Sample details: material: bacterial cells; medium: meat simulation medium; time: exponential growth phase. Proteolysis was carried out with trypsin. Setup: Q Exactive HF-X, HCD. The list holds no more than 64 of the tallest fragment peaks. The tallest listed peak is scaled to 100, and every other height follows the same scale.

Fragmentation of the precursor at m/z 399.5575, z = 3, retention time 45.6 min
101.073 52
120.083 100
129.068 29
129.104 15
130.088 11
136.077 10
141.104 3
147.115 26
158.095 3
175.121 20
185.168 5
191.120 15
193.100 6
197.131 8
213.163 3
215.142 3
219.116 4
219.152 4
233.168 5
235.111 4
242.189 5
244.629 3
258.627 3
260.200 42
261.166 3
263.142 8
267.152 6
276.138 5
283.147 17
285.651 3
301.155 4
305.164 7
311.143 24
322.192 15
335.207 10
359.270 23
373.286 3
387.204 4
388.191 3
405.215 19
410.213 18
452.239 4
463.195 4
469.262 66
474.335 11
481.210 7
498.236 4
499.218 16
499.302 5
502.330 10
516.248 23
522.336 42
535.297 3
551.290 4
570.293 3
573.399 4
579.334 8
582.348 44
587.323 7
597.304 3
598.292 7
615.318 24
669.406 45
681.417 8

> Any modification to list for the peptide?
No, there is none to report.

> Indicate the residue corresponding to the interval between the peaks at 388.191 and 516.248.
The step is 128.057; glutamine (Q) has residue mass 128.059 and matches it.

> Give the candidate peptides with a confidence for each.
#1 KGDSQVLFFR (secure)

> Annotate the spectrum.
175.12 y1+
322.19 y2+
469.26 y3+
582.35 y4+
681.42 y5+
301.16 b3+
388.19 b4+
516.25 b5+
258.63 b5++
615.32 b6+
158.10 y1-NH3+
305.16 y2-NH3+
452.24 y3-NH3+
283.15 b3-H2O+
498.24 b5-H2O+
499.22 b5-NH3+
597.30 b6-H2O+
598.29 b6-NH3+
587.32 a6+
101.07 imm. Q
120.08 imm. F
Apparently also in the isolation window: GAFYVLK (2+, m/z 399.24): b2+ 129.07, y1+ 147.12, y2+ 260.20, b3+ 276.14, y3+ 359.27, y4+ 522.34, y5+ 669.41